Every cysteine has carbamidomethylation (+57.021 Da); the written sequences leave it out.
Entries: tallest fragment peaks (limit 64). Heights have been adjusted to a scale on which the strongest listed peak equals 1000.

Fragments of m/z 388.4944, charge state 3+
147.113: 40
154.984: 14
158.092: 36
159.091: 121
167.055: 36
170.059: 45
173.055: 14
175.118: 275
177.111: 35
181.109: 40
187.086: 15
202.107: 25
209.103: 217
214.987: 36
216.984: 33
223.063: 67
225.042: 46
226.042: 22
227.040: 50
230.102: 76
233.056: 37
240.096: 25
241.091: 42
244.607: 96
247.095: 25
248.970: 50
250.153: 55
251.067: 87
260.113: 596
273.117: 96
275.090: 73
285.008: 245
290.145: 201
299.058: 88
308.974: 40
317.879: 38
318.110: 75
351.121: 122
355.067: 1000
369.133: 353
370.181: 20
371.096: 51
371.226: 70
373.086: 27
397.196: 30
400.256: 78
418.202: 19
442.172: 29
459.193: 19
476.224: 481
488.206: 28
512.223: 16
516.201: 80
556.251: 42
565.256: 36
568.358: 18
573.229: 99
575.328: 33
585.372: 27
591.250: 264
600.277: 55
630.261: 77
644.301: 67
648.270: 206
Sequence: HACFGDWDR 0.99
Mods: only the fixed ones
Chemical formula: C50H66N16O15S
Calculated mass: 1162.4614 Da
Bonds covered: 7 of 8
Source protein: Laminin subunit beta-2 (LAMB2, P55268)
Specificity: one end was not made by the enzyme
Peak identities:
147.113: 40 = none
154.984: 14 = none
158.092: 36 = y1-NH3
159.091: 121 = immonium W
167.055: 36 = none
170.059: 45 = none
173.055: 14 = internal GD
175.118: 275 = y1
177.111: 35 = none
181.109: 40 = a2
187.086: 15 = none
202.107: 25 = none
209.103: 217 = b2
214.987: 36 = none
216.984: 33 = none
223.063: 67 = none
225.042: 46 = none
226.042: 22 = none
227.040: 50 = none
230.102: 76 = y3-NH3 2+
233.056: 37 = none
240.096: 25 = none
241.091: 42 = none
244.607: 96 = none
247.095: 25 = none
248.970: 50 = none
250.153: 55 = none
251.067: 87 = none
260.113: 596 = none
273.117: 96 = y2-NH3
275.090: 73 = none
285.008: 245 = none
290.145: 201 = y2
299.058: 88 = none
308.974: 40 = none
317.879: 38 = none
318.110: 75 = none
351.121: 122 = b3-H2O
355.067: 1000 = none
369.133: 353 = b3
370.181: 20 = none
371.096: 51 = none
371.226: 70 = none
373.086: 27 = none
397.196: 30 = none
400.256: 78 = none
418.202: 19 = none
442.172: 29 = none
459.193: 19 = y3-NH3
476.224: 481 = y3
488.206: 28 = a4
512.223: 16 = none
516.201: 80 = b4
556.251: 42 = none
565.256: 36 = none
568.358: 18 = none
573.229: 99 = none
575.328: 33 = none
585.372: 27 = none
591.250: 264 = y4
600.277: 55 = none
630.261: 77 = y5-H2O
644.301: 67 = none
648.270: 206 = y5

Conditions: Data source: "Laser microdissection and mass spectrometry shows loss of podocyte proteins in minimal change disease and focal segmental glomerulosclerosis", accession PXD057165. The material is from Homo sapiens. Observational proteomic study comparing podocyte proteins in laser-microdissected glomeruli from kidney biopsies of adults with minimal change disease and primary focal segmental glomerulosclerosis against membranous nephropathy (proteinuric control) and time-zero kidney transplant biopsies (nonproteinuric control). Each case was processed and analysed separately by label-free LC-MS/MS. Experimental condition: material: kidney glomeruli (laser-microdissected, FFPE biopsy); clinical group: membranous nephropathy. The proteins had been digested by trypsin. The peptides were measured on Q Exactive.